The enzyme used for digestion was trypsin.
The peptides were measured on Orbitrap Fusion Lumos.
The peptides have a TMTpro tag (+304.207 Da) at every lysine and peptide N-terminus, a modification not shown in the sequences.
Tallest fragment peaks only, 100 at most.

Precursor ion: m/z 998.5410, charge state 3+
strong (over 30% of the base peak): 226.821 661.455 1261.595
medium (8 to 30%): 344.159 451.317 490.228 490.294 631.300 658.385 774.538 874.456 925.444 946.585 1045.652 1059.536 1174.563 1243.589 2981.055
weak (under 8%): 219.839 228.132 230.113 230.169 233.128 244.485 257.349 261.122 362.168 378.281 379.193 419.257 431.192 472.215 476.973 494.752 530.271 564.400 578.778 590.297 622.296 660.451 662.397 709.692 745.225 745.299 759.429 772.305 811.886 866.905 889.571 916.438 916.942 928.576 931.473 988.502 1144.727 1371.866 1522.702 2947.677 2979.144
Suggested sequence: NAPATN[Deamidated]GGADSPYTQVVVGDIPLK
Probability correct: 0.99
Mods: deamidation on N6
Elemental formula: C120[13C]14H215N29[15N]4O43
Theoretical neutral mass: 2992.6003 Da
Precursor error: +0.3 ppm
Matched intensity: 70%
Bonds covered: 19 of 23
From protein: PilZ domain-containing protein (Bd0378, Q6MQT2)
Peaks accounted for: 228.132: int QV, 230.113: int TQ, 233.128: int PY-CO, 261.122: int PY, 344.159: int PYT-H2O, 362.168: int PYT, 419.257: b1, 451.317: y1, 490.228: int PYTQ, 490.294: b2, 564.400: y2, 658.385: b4, 661.455: y3, 759.429: b5, 774.538: y4, 874.456: b6, 889.571: y5, 928.576: y6-H2O, 931.473: b7, 946.585: y6, 988.502: b8, 1045.652: y7, 1059.536: b9, 1144.727: y8, 1174.563: b10, 1243.589: b11-H2O, 1261.595: b11, 1371.866: y10